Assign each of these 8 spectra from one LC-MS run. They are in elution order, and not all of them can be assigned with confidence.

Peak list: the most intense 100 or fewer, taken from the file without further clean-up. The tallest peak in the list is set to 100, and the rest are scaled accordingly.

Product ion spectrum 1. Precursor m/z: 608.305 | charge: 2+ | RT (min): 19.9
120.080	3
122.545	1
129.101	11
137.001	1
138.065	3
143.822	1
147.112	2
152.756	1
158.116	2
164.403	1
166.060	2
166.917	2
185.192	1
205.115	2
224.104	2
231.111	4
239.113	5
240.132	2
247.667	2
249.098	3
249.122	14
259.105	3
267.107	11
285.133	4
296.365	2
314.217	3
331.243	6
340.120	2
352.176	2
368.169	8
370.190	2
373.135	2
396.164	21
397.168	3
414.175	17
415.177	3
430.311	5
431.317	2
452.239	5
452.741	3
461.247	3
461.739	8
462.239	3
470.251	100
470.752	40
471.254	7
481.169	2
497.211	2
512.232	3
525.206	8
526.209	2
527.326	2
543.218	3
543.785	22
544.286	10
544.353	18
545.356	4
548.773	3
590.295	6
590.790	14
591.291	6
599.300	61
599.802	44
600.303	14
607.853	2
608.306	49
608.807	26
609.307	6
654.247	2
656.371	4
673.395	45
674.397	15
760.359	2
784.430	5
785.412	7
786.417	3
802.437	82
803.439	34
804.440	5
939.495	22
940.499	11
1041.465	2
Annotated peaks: 147.112 -> y(1), 331.243 -> y(2), 430.311 -> y(3), 544.353 -> y(4), 673.395 -> y(5), 802.437 -> y(6), 939.495 -> y(7), 470.251 -> y(7)++, 543.785 -> y(8)++, 414.175 -> b(3), 543.218 -> b(4), 129.101 -> y(1)-H2O, 314.217 -> y(2)-NH3, 527.326 -> y(4)-NH3, 656.371 -> y(5)-NH3, 784.430 -> y(6)-H2O, 785.412 -> y(6)-NH3, 461.247 -> y(7)-H2O++, 461.739 -> y(7)-NH3++, 259.105 -> b(2)-H2O, 396.164 -> b(3)-H2O, 525.206 -> b(4)-H2O, 654.247 -> b(5)-H2O, 249.122 -> a(2), 599.300 -> p-H2O++, 608.306 -> p++, 239.113 -> HE-CO internal, 249.098 -> HE-H2O internal, 267.107 -> HE internal, 285.133 -> FH internal, 373.135 -> EEN internal, 120.080 -> imm. F, 397.168 -> b(3)-H2O iso1, 415.177 -> b(3) iso1, 431.317 -> y(3) iso1, 462.239 -> y(7)-NH3++ iso1, 470.752 -> y(7)++ iso1, 471.254 -> y(7)++ iso2, 526.209 -> b(4)-H2O iso1, 544.286 -> y(8)++ iso1, 545.356 -> y(4) iso1, 599.802 -> p-H2O++ iso1, 600.303 -> p-H2O++ iso2, 608.807 -> p++ iso1, 609.307 -> p++ iso2, 674.397 -> y(5) iso1, 786.417 -> y(6)-NH3 iso1, 803.439 -> y(6) iso1, 804.440 -> y(6) iso2, 940.499 -> y(7) iso1
Call: EFHEENVR[+28.0313]K (0.90)
Modifications: dimethylation on R8
Monoisotopic mass: 1214.6044 Da
Cleavages seen: 8 of 8
Protein match: asparagine synthase (glutamine-hydrolyzing) (Fjoh_2251, A5FHN9)
Position in protein: 369-377
Observed mass: 1214.595 Da
Order not fixed by the main ion series: none

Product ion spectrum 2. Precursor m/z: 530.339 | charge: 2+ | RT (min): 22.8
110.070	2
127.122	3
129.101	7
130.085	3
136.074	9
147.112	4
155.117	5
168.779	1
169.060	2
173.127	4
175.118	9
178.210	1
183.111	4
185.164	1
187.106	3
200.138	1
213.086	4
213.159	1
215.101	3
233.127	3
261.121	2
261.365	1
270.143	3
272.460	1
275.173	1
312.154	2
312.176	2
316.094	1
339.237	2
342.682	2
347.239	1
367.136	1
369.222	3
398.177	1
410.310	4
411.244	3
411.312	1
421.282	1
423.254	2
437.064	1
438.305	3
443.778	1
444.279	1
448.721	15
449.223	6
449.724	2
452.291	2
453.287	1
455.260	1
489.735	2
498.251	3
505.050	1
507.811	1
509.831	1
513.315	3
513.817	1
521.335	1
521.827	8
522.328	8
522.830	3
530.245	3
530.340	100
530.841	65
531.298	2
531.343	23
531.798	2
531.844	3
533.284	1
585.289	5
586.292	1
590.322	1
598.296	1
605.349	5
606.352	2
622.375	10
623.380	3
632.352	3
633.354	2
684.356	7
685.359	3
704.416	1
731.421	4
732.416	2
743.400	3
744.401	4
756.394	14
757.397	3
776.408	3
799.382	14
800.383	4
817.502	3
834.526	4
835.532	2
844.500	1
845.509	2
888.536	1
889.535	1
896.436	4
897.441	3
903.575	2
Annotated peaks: 175.118 -> y(1), 369.222 -> y(3), 622.375 -> y(5), 834.526 -> y(7), 453.287 -> y(8)++, 155.117 -> b(1), 339.237 -> b(3), 438.305 -> b(4), 605.349 -> y(5)-NH3, 704.416 -> y(6)-NH3, 817.502 -> y(7)-NH3, 888.536 -> y(8)-NH3, 421.282 -> b(4)-NH3, 127.122 -> a(1), 410.310 -> a(4), 521.335 -> p-H2O++, 521.827 -> p-NH3++, 530.340 -> p++, 411.312 -> a(4) iso1, 522.328 -> p-NH3++ iso1, 522.830 -> p-NH3++ iso2, 530.841 -> p++ iso1, 531.343 -> p++ iso2, 531.844 -> p++ iso3, 606.352 -> y(5)-NH3 iso1, 623.380 -> y(5) iso1, 835.532 -> y(7) iso1, 889.535 -> y(8)-NH3 iso1
Call: [+26.0157]-KALVPRPPR (0.80) / another sequence or form (0.20)
Observed mass: 1058.663 Da

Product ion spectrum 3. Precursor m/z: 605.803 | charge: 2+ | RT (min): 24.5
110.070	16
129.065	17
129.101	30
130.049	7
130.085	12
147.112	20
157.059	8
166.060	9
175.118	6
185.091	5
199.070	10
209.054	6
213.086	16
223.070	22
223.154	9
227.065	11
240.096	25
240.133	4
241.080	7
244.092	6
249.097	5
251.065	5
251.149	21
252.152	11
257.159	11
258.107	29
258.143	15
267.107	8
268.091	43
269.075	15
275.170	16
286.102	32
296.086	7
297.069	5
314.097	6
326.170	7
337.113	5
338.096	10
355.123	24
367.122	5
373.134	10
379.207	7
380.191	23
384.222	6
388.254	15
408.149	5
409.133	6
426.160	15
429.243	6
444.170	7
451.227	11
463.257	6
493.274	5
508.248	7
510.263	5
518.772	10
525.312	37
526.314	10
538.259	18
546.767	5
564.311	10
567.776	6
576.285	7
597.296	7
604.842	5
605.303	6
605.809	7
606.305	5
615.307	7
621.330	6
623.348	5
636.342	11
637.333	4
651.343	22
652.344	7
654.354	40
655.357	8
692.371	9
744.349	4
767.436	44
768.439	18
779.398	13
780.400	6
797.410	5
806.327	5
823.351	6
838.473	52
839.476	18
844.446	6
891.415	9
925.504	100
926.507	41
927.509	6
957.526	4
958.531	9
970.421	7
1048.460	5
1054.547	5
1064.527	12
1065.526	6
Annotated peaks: 147.112 -> y(1), 275.170 -> y(2), 388.254 -> y(3), 525.312 -> y(4), 654.354 -> y(5), 767.436 -> y(6), 384.222 -> y(6)++, 838.473 -> y(7), 925.504 -> y(8), 463.257 -> y(8)++, 1054.547 -> y(9), 157.059 -> b(1), 286.102 -> b(2), 373.134 -> b(3), 444.170 -> b(4), 823.351 -> b(7), 129.101 -> y(1)-H2O, 130.085 -> y(1)-NH3, 257.159 -> y(2)-H2O, 258.143 -> y(2)-NH3, 636.342 -> y(5)-H2O, 637.333 -> y(5)-NH3, 518.772 -> y(9)-H2O++, 268.091 -> b(2)-H2O, 269.075 -> b(2)-NH3, 355.123 -> b(3)-H2O, 426.160 -> b(4)-H2O, 806.327 -> b(7)-NH3, 129.065 -> a(1), 258.107 -> a(2), 597.296 -> p-NH3++, 223.154 -> HL-CO internal, 249.097 -> EH-H2O internal, 251.149 -> HL internal, 267.107 -> EH internal, 379.207 -> HLQ internal, 380.191 -> IEH internal, 451.227 -> AIEH internal, 493.274 -> IEHL internal, 508.248 -> EHLQ internal, 110.070 -> imm. H, 526.314 -> y(4) iso1, 655.357 -> y(5) iso1, 768.439 -> y(6) iso1, 839.476 -> y(7) iso1, 926.507 -> y(8) iso1, 927.509 -> y(8) iso2
Call: [+42.0106]-NESAIEHLQK (0.85) / another sequence or form (0.15)
Modifications: acetylation on the N-terminus
Monoisotopic mass: 1209.5990 Da
Cleavages seen: 9 of 9
Protein match: Glycerol-3-phosphate dehydrogenase (Fjoh_0762, A5FLX1)
Position in protein: 36-45
Observed mass: 1209.591 Da
Order not fixed by the main ion series: none

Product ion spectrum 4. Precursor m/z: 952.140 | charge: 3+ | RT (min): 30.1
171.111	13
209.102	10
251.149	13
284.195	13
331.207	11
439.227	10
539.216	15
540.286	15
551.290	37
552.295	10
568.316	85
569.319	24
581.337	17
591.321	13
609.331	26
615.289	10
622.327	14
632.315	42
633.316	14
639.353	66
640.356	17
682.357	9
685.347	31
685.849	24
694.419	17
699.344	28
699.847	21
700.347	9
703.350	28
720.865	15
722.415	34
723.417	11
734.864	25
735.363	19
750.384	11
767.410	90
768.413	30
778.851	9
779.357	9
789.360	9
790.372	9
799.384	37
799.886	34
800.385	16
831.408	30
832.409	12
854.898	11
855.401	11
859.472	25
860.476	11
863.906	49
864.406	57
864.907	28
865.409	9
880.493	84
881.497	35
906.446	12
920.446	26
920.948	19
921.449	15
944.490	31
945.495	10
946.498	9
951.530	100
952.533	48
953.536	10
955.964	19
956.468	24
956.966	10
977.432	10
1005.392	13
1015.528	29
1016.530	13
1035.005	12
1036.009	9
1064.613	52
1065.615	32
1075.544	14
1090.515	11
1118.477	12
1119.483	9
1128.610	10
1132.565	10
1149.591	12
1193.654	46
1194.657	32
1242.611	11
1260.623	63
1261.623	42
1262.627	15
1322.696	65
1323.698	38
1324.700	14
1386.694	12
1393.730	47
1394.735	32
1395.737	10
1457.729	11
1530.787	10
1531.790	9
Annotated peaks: 331.207 -> y(3), 632.315 -> y(6), 703.350 -> y(7), 831.408 -> y(8), 944.490 -> y(9), 1015.528 -> y(10), 1128.610 -> y(11), 1386.694 -> y(13), 1457.729 -> y(14), 171.111 -> b(2), 284.195 -> b(3), 609.331 -> b(6), 722.415 -> b(7), 859.472 -> b(8), 1075.544 -> b(10), 1132.565 -> b(11), 1260.623 -> b(12), 699.344 -> b(13)++, 734.864 -> b(14)++, 799.384 -> b(15)++, 863.906 -> b(16)++, 920.446 -> b(17)++, 955.964 -> b(18)++, 568.316 -> y(6)-CH4SO, 615.289 -> y(6)-NH3, 639.353 -> y(7)-CH4SO, 767.410 -> y(8)-CH4SO, 880.493 -> y(9)-CH4SO, 951.530 -> y(10)-CH4SO, 1064.613 -> y(11)-CH4SO, 1193.654 -> y(12)-CH4SO, 1322.696 -> y(13)-CH4SO, 1393.730 -> y(14)-CH4SO, 1530.787 -> y(15)-CH4SO, 591.321 -> b(6)-H2O, 854.898 -> b(16)-H2O++, 581.337 -> a(6), 694.419 -> a(7), 209.102 -> HA internal, 251.149 -> HL internal, 439.227 -> LSTH internal, 569.319 -> y(6)-CH4SO iso1, 633.316 -> y(6) iso1, 640.356 -> y(7)-CH4SO iso1, 699.847 -> b(13)++ iso1, 700.347 -> b(13)++ iso2, 723.417 -> b(7) iso1, 735.363 -> b(14)++ iso1, 768.413 -> y(8)-CH4SO iso1, 799.886 -> b(15)++ iso1, 800.385 -> b(15)++ iso2, 832.409 -> y(8) iso1, 855.401 -> b(16)-H2O++ iso1, 860.476 -> b(8) iso1, 864.406 -> b(16)++ iso1, 864.907 -> b(16)++ iso2, 865.409 -> b(16)++ iso3, 881.497 -> y(9)-CH4SO iso1, 920.948 -> b(17)++ iso1, 921.449 -> b(17)++ iso2, 945.495 -> y(9) iso1, 946.498 -> y(9) iso2, 952.533 -> y(10)-CH4SO iso1, 953.536 -> y(10)-CH4SO iso2, 956.468 -> b(18)++ iso1, 956.966 -> b(18)++ iso2, 1016.530 -> y(10) iso1, 1065.615 -> y(11)-CH4SO iso1, 1194.657 -> y(12)-CH4SO iso1, 1261.623 -> b(12) iso1, 1262.627 -> b(12) iso2, 1323.698 -> y(13)-CH4SO iso1, 1324.700 -> y(13)-CH4SO iso2, 1394.735 -> y(14)-CH4SO iso1, 1395.737 -> y(14)-CH4SO iso2, 1531.790 -> y(15)-CH4SO iso1
Call: GILSTHLHSEGQHAEELALQAPGM[+15.9949]GAR[+28.0313] (0.60) / GILSTHLHSEGQHAEELALQAP[+15.9949]GMGAR[+28.0313] (0.25) / another sequence or form (0.15)
The doubt is over which residue is modified.
Protein match: Beta-ketoacyl-[acyl-carrier-protein] synthase III (fabH, A5FNC5)
Position in protein: 179-205
Observed mass: 2853.398 Da

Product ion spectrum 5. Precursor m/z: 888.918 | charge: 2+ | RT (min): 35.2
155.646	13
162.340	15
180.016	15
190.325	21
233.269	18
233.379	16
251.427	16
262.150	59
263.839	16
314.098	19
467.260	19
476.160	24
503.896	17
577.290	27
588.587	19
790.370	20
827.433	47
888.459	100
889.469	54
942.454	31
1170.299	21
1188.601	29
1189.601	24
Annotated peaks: 262.150 -> y(2), 577.290 -> y(5), 827.433 -> y(7), 942.454 -> y(8), 1188.601 -> y(10), 476.160 -> b(5), 1189.601 -> y(10) iso1
Call: GSDTDIFVDHISIDSR (0.90)
Modifications: none
Monoisotopic mass: 1775.8326 Da
Cleavages seen: 6 of 15
Protein match: Alanine racemase (Fjoh_1318, A5FKC2)
Position in protein: 18-33
Observed mass: 1775.821 Da
Order not fixed by the main ion series: G1-D5, F7-V8, H10-I11, S12-D14, S15-R16

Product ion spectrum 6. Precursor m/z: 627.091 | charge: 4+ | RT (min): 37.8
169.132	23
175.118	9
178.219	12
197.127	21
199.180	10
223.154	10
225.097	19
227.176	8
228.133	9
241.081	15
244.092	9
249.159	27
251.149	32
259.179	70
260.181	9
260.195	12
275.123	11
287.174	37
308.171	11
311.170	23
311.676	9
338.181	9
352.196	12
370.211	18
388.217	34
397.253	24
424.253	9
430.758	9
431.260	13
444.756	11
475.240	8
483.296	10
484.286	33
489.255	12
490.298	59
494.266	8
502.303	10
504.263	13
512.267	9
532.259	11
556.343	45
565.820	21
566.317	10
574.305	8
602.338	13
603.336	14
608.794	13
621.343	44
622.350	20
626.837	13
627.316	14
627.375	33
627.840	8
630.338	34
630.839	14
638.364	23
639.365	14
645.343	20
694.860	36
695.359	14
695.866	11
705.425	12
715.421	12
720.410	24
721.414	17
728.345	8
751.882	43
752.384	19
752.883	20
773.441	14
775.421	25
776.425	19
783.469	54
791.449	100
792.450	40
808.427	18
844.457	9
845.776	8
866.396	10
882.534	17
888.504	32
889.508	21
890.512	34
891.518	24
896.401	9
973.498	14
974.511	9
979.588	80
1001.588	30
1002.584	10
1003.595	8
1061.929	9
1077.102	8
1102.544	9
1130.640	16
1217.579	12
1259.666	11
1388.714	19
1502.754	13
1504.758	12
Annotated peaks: 260.195 -> y(2), 397.253 -> y(3), 484.286 -> y(4), 621.343 -> y(5), 720.410 -> y(6), 791.449 -> y(7), 890.512 -> y(8), 502.303 -> y(9)++, 1504.758 -> y(13), 287.174 -> b(2), 388.217 -> b(3), 638.364 -> b(5), 775.421 -> b(6), 888.504 -> b(7), 444.756 -> b(7)++, 1001.588 -> b(8), 565.820 -> b(9)++, 1259.666 -> b(10), 630.338 -> b(10)++, 1388.714 -> b(11), 694.860 -> b(11)++, 1502.754 -> b(12), 751.882 -> b(12)++, 808.427 -> b(13)++, 603.336 -> y(5)-H2O, 352.196 -> y(6)-NH3++, 773.441 -> y(7)-H2O, 370.211 -> b(3)-H2O, 483.296 -> b(4)-H2O, 259.179 -> a(2), 199.180 -> II-CO internal, 223.154 -> IH-CO internal, 225.097 -> HS internal, 227.176 -> II internal, 228.133 -> NL internal, 244.092 -> EN internal, 251.149 -> IH internal, 275.123 -> HH internal, 308.171 -> AVH internal, 338.181 -> SHL internal, 475.240 -> HSHL internal, 489.255 -> TIHH internal, 260.181 -> a(2) iso1, 566.317 -> b(9)++ iso1, 622.350 -> y(5) iso1, 630.839 -> b(10)++ iso1, 639.365 -> b(5) iso1, 695.359 -> b(11)++ iso1, 695.866 -> b(11)++ iso2, 721.414 -> y(6) iso1, 752.384 -> b(12)++ iso1, 752.883 -> b(12)++ iso2, 776.425 -> b(6) iso1, 792.450 -> y(7) iso1, 889.508 -> b(7) iso1, 891.518 -> y(8) iso1, 1002.584 -> b(8) iso1, 1003.595 -> b(8) iso2
Call: [+26.0157]-IFTIHHIIEEENLVAVHSHLK (0.90)
Modifications: an acetaldehyde adduct on the N-terminus
Monoisotopic mass: 2504.3540 Da
Cleavages seen: 17 of 20
Protein match: Uncharacterized protein (Fjoh_4696, A5FAS7)
Position in protein: 60-80
Observed mass: 2504.335 Da
Order not fixed by the main ion series: I1-F2, I4-H5, L20-K21

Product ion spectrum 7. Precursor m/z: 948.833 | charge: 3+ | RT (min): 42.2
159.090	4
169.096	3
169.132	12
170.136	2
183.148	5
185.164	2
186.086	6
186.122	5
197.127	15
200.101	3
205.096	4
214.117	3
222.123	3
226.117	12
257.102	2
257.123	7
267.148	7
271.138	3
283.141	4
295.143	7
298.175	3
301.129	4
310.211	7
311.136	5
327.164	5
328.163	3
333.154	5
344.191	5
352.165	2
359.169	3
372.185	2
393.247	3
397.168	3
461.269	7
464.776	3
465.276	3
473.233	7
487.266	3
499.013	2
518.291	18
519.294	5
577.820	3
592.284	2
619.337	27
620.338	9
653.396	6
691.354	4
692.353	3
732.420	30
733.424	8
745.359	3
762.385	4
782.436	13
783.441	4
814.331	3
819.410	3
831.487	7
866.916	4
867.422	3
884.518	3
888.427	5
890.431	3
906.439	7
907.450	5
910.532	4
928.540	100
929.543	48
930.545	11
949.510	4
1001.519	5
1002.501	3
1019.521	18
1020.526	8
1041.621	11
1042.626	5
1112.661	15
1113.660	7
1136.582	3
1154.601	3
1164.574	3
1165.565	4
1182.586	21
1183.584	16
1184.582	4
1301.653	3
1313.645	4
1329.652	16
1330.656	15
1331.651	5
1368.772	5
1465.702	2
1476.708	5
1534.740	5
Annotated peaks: 461.269 -> y(3), 518.291 -> y(4), 619.337 -> y(5), 732.420 -> y(6), 831.487 -> y(7), 928.540 -> y(8), 464.776 -> y(8)++, 1041.621 -> y(9), 1112.661 -> y(10), 1368.772 -> y(13), 592.284 -> b(4), 691.354 -> b(5), 762.385 -> b(6), 819.410 -> b(7), 906.439 -> b(8), 1019.521 -> b(9), 1182.586 -> b(10), 1329.652 -> b(11), 1476.708 -> b(12), 866.916 -> b(15)++, 910.532 -> y(8)-H2O, 745.359 -> b(6)-NH3, 888.427 -> b(8)-H2O, 1001.519 -> b(9)-H2O, 1002.501 -> b(9)-NH3, 1164.574 -> b(10)-H2O, 1165.565 -> b(10)-NH3, 1301.653 -> a(11), 169.132 -> PV-CO internal, 186.086 -> GQ internal, 186.122 -> NV-CO internal, 197.127 -> PV internal, 200.101 -> QA internal, 205.096 -> FG internal, 214.117 -> NV internal, 257.123 -> GQA internal, 267.148 -> FF-CO internal, 271.138 -> QAA internal, 283.141 -> YF-CO internal, 295.143 -> FF internal, 301.129 -> WN internal, 310.211 -> IPV internal, 311.136 -> YF internal, 333.154 -> FGQ internal, 344.191 -> TGK[+57.0215] internal, 352.165 -> FFG internal, 372.185 -> GK[+57.0215]E internal, 473.233 -> TGK[+57.0215]E internal, 653.396 -> PVITGK[+57.0215] internal, 159.090 -> imm. W, 170.136 -> PV-CO internal iso1, 465.276 -> y(8)++ iso1, 519.294 -> y(4) iso1, 620.338 -> y(5) iso1, 692.353 -> b(5) iso1, 733.424 -> y(6) iso1, 867.422 -> b(15)++ iso1, 907.450 -> b(8) iso1, 929.543 -> y(8) iso1, 930.545 -> y(8) iso2, 1020.526 -> b(9) iso1, 1042.626 -> y(9) iso1, 1113.660 -> y(10) iso1, 1183.584 -> b(10) iso1, 1184.582 -> b(10) iso2, 1330.656 -> b(11) iso1, 1331.651 -> b(11) iso2
Call: KYWNVAGSLYFFGQAAIPVITGK[+57.0215]EK (0.65) / KYWNVAGSLYFFGQAAIPVITGKEK[+57.0215] (0.05) / another sequence or form (0.30)
The doubt is over which residue is modified.
Observed mass: 2843.477 Da

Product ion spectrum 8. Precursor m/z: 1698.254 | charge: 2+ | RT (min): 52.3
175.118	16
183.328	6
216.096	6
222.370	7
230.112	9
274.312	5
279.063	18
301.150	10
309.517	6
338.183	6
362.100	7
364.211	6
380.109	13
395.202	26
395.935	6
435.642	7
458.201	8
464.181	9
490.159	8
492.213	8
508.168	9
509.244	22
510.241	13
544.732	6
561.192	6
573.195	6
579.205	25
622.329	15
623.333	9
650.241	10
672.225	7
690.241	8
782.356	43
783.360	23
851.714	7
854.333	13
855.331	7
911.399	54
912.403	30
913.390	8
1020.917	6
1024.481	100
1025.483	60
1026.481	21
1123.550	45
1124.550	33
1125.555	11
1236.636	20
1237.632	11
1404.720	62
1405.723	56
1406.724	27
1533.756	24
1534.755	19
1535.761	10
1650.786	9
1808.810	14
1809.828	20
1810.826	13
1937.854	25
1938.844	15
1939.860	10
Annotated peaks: 175.118 -> y(1), 338.183 -> y(2), 395.202 -> y(3), 509.244 -> y(4), 622.329 -> y(5), 782.356 -> y(6), 911.399 -> y(7), 1024.481 -> y(8), 1123.550 -> y(9), 1236.636 -> y(10), 1404.720 -> y(12), 1533.756 -> y(13), 1808.810 -> y(15), 1937.854 -> y(16), 279.063 -> b(2), 380.109 -> b(3), 508.168 -> b(4), 579.205 -> b(5), 650.241 -> b(6), 854.333 -> b(8), 492.213 -> y(4)-NH3, 362.100 -> b(3)-H2O, 490.159 -> b(4)-H2O, 561.192 -> b(5)-H2O, 690.241 -> b(7)-NH3, 216.096 -> NT internal, 230.112 -> TQ internal, 301.150 -> TQA internal, 464.181 -> M[+31.9898]TQA internal, 623.333 -> y(5) iso1, 783.360 -> y(6) iso1, 855.331 -> b(8) iso1, 912.403 -> y(7) iso1, 1025.483 -> y(8) iso1, 1026.481 -> y(8) iso2, 1124.550 -> y(9) iso1, 1125.555 -> y(9) iso2, 1237.632 -> y(10) iso1, 1405.723 -> y(12) iso1, 1406.724 -> y(12) iso2, 1534.755 -> y(13) iso1, 1535.761 -> y(13) iso2, 1809.828 -> y(15) iso1, 1810.826 -> y(15) iso2, 1938.844 -> y(16) iso1, 1939.860 -> y(16) iso2
Call: DM[+31.9898]TQAAGFYNTLLEC[+57.0215]DEPALVIEC[+57.0215]LNGYR (0.90)
Modifications: dioxidation on M2, carbamidomethylation on C15 and carbamidomethylation on C24
Monoisotopic mass: 3394.5156 Da
Cleavages seen: 20 of 28
Protein match: 3-methyl-2-oxobutanoate dehydrogenase (2-methylpropanoyl-transferring) (Fjoh_4512, A5FBA2)
Position in protein: 614-642
Observed mass: 3394.493 Da
Order not fixed by the main ion series: D1-M2, G7-F8, Y9-L13, C15-D16, P18-A19

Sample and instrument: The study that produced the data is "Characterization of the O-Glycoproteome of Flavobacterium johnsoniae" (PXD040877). Sample: Flavobacterium johnsoniae UW101. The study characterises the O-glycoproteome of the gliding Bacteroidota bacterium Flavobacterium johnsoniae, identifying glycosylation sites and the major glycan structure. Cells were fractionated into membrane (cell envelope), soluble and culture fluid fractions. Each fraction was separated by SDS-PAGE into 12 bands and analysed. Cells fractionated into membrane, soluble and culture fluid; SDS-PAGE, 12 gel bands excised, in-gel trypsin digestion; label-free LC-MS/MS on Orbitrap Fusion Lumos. Peptides were generated by digestion with trypsin. Instrument | Orbitrap Fusion Lumos.